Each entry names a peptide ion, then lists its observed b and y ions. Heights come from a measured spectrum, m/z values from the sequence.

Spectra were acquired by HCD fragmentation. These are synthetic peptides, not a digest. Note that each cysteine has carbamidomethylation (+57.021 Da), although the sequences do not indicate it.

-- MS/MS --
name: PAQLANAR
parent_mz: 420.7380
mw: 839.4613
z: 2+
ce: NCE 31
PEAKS
(169.0972, 60%) b2, (175.1190, 16%) y1, (216.1217, 2%) y4^2, (246.1561, 6%) y2
(272.6637, 1%) y5^2, (297.1557, 50%) b3, (336.6930, 2%) y6^2, (360.1990, 12%) y3
(372.2116, 2%) y7^2, (410.2398, 5%) b4, (431.2361, 53%) y4, (544.3202, 77%) y5
(595.3198, 1%) b6, (666.3569, 1%) b7, (672.3787, 100%) y6, (743.4158, 96%) y7

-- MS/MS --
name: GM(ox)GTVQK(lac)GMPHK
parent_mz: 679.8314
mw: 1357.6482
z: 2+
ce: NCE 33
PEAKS
(147.1128, 13%) y1, (205.0641, 31%) b2, (262.0856, 9%) b3, (284.1717, 20%) y2
(363.1333, 10%) b4, (381.2245, 100%) y3, (385.2049, 2%) y6^2, (449.2342, 3%) y7^2
(462.2017, 4%) b5, (498.7684, 4%) y8^2, (512.2650, 8%) y4, (549.2922, 2%) y9^2
(569.2864, 49%) y5, (577.8030, 7%) y10^2, (651.3207, 3%) y11^2, (769.4025, 52%) y6
(847.3978, 4%) b8, (897.4611, 34%) y7, (978.4383, 4%) b9, (996.5295, 39%) y8
(1097.5771, 11%) y9, (1154.5986, 58%) y10

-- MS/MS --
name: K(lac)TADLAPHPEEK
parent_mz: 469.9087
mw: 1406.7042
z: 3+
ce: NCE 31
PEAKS
(147.1128, 100%) y1, (203.1026, 8%) y3^2, (276.1554, 38%) y2, (302.1711, 28%) b2
(320.1585, 11%) y5^2, (368.6848, 23%) y6^2, (373.2082, 41%) b3, (385.2082, 20%) b7^2
(404.2034, 13%) y7^2, (405.1980, 35%) y3, (453.7376, 1%) b8^2, (460.7455, 26%) y8^2
(488.2351, 17%) b4, (502.2508, 88%) y4, (518.2589, 16%) y9^2, (553.7775, 29%) y10^2
(601.3192, 11%) b5, (604.3013, 13%) y11^2, (639.3097, 21%) y5, (672.3563, 4%) b6
(736.3624, 99%) y6, (807.3995, 30%) y7, (920.4836, 2%) y8, (1035.5105, 18%) y9
(1106.5476, 2%) y10

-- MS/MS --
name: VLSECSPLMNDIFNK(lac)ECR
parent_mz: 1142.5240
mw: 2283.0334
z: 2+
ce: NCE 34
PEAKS
(175.1190, 68%) y1, (213.1598, 100%) b2, (300.1918, 43%) b3, (429.2344, 13%) b4
(1038.5037, 11%) y7, (1153.5306, 26%) y8

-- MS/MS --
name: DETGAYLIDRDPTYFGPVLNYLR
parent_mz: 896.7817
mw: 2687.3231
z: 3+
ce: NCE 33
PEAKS
(175.1190, 22%) y1, (245.0768, 38%) b2, (288.2030, 7%) y2, (346.1245, 8%) b3
(403.1460, 6%) b4, (437.7609, 18%) y7^2, (451.2664, 8%) y3, (466.2716, 3%) y8^2
(474.1831, 15%) b5, (565.3093, 25%) y4, (637.2464, 8%) b6, (678.3933, 37%) y5
(720.3877, 2%) y12^2, (750.3304, 7%) b7, (777.4617, 12%) y6, (855.9517, 27%) y14^2
(874.5145, 69%) y7, (913.4652, 23%) y15^2, (931.5359, 100%) y8, (970.0073, 45%) y16^2
(978.4415, 4%) b9, (1026.5493, 56%) y17^2, (1078.6044, 73%) y9, (1108.0809, 63%) y18^2
(1134.5426, 5%) b10, (1143.5995, 15%) y19^2, (1172.1102, 36%) y20^2, (1222.6340, 23%) y21^2
(1241.6677, 16%) y10, (1249.5696, 18%) b11, (1342.7155, 5%) y11, (1439.7682, 28%) y12
(1447.6699, 11%) b13, (1554.7952, 4%) y13, (1610.7333, 6%) b14, (1757.8018, 3%) b15
(1814.8231, 5%) b16

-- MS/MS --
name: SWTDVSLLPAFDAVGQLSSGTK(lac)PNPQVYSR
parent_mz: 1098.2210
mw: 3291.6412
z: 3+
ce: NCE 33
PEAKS
(175.1190, 32%) y1, (262.1510, 11%) y2, (274.1186, 25%) b2, (425.2143, 23%) y3
(524.2827, 10%) y4, (749.3940, 42%) y6, (960.4897, 100%) y8, (1160.6058, 16%) y9
(1318.6750, 11%) y11, (1405.7070, 15%) y12, (1492.7390, 22%) y13

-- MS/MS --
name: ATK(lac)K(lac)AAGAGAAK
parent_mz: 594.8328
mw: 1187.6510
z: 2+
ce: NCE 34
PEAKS
(147.1128, 11%) y1, (173.0921, 6%) b2, (218.1499, 25%) y2, (289.1870, 5%) y3
(346.2085, 17%) y4, (373.2082, 10%) b3, (408.7323, 3%) y9^2, (417.2456, 7%) y5
(474.2671, 33%) y6, (486.2614, 3%) b10^2, (508.7904, 32%) y10^2, (545.3042, 46%) y7
(559.3142, 4%) y11^2, (573.3243, 5%) b4, (616.3413, 100%) y8, (644.3614, 2%) b5
(772.4199, 1%) b7, (816.4574, 76%) y9, (843.4570, 1%) b8, (900.4785, 1%) b9
(971.5156, 1%) b10, (1016.5735, 26%) y10, (1117.6212, 1%) y11

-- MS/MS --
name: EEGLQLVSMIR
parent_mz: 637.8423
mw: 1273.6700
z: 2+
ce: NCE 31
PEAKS
(175.1190, 56%) y1, (259.0925, 37%) b2, (288.2030, 18%) y2, (316.1139, 15%) b3
(419.2435, 18%) y3, (429.1980, 7%) b4, (506.2755, 80%) y4, (557.2566, 12%) b5
(605.3439, 88%) y5, (670.3406, 11%) b6, (718.4280, 100%) y6, (769.4091, 2%) b7
(846.4866, 76%) y7, (959.5707, 12%) y8, (987.4816, 1%) b9, (1016.5921, 38%) y9
(1145.6348, 1%) y10

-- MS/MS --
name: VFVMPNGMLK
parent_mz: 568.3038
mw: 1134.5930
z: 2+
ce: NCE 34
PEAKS
(147.1128, 6%) y1, (247.1441, 87%) b2, (260.1969, 4%) y2, (330.1809, 6%) y6^2
(346.2125, 17%) b3, (391.2374, 3%) y3, (395.7011, 2%) y7^2, (448.2588, 11%) y4
(477.2530, 1%) b4, (562.3018, 6%) y5, (659.3545, 100%) y6, (790.3950, 47%) y7
(889.4634, 48%) y8, (1036.5319, 10%) y9